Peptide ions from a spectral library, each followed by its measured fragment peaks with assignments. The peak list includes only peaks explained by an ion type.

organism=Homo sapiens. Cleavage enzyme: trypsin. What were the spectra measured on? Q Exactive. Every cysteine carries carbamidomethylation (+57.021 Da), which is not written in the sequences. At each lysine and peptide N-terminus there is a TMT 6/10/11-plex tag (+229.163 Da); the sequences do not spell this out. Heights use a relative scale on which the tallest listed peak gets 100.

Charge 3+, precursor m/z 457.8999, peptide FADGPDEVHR
230.169 / 100 tag ion | 110.071 / 94 immonium H | 175.118 / 80 y1 | 563.300 / 67 b3 | 620.322 / 41 b4 |
377.238 / 29 b1 | 655.314 / 26 y5 | 540.287 / 25 y4 | 448.274 / 24 b2 | 411.245 / 20 y3 |
120.080 / 19 immonium F | 312.176 / 18 y2 | 158.092 / 18 y1-17 | 349.243 / 12 a1 | 522.277 / 10 y4-18 |
295.151 / 10 y2-17 | 112.087 / 9 immonium R-17 | 602.310 / 9 b4-18 | 832.399 / 8 b6 | 156.592 / 6 y2^2+ |
420.280 / 5 a2 | 270.108 / 5 int DGP
Match confidence: 99%

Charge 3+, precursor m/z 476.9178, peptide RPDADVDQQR
392.710 / 100 b5^2+ | 299.678 / 91 b3^2+ | 175.119 / 48 y1 | 499.758 / 48 b7^2+ | 431.235 / 45 y3 |
581.323 / 36 b3-17 | 645.330 / 24 y5 | 546.262 / 22 y4 | 767.386 / 19 b5-17 | 230.170 / 15 tag ion |
831.391 / 15 y7 | 112.087 / 14 immonium R-17 | 158.092 / 14 y1-17 | 414.208 / 11 y3-17 | 399.150 / 10 int PDAD |
213.086 / 9 int PD | 413.226 / 9 y3-18 | 286.150 / 9 y2-17 | 760.354 / 9 y6 | 784.414 / 8 b5 |
563.787 / 8 b8^2+ | 652.361 / 8 b4-17 | 1043.472 / 7 y9 | 244.092 / 7 int DQ | 998.508 / 6 b7 |
187.107 / 6 int DV-28 | 303.176 / 6 y2 | 193.639 / 6 b1^2+ | 215.102 / 6 int DV | 598.351 / 5 b3 |
442.246 / 5 b6^2+ | 335.197 / 4 b4^2+ | 946.419 / 4 y8 | 554.782 / 4 b8-18^2+ | 284.124 / 4 int PDA |
291.165 / 4 b3-17^2+ | 529.236 / 4 y4-17 | 383.705 / 4 b5-18^2+ | 257.124 / 4 int QQ | 386.270 / 3 b1 |
187.071 / 3 int DA
Match confidence: 99%

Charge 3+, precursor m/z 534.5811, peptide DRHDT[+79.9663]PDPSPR
456.255 / 100 y4 | 418.713 / 35 b5-98^2+ | 524.753 / 29 b7-98^2+ | 255.144 / 25 y2-17 | 377.194 / 19 b4^2+ |
110.071 / 16 immonium H | 175.118 / 15 y1 | 272.171 / 12 y2 | 438.244 / 10 y4-18 | 230.169 / 9 tag ion |
345.196 / 8 b1 | 501.297 / 7 b2 | 368.681 / 6 b4-17^2+ | 319.681 / 6 b3^2+ | 311.167 / 6 b3-17^2+ |
501.920 / 6 precursor-98^3+ | 112.087 / 5 immonium R-17 | 467.238 / 4 b6-98^2+ | 368.190 / 4 b4-18^2+ | 158.092 / 4 y1-17 |
342.176 / 4 y3-17 | 439.228 / 3 y4-17 | 251.152 / 3 b2^2+ | 185.092 / 3 int PS | 668.336 / 3 y6 |
213.086 / 3 int PD | 167.081 / 3 int PS-18 | 253.092 / 3 int HD | 484.271 / 3 b2-17 | 157.097 / 3 int PS-28 |
621.328 / 2 b3-17 | 359.203 / 2 y3 | 254.160 / 2 y2-18 | 157.108 / 2 y1-18 | 317.202 / 2 a1 |
751.370 / 1 y7-98
Match confidence: 99%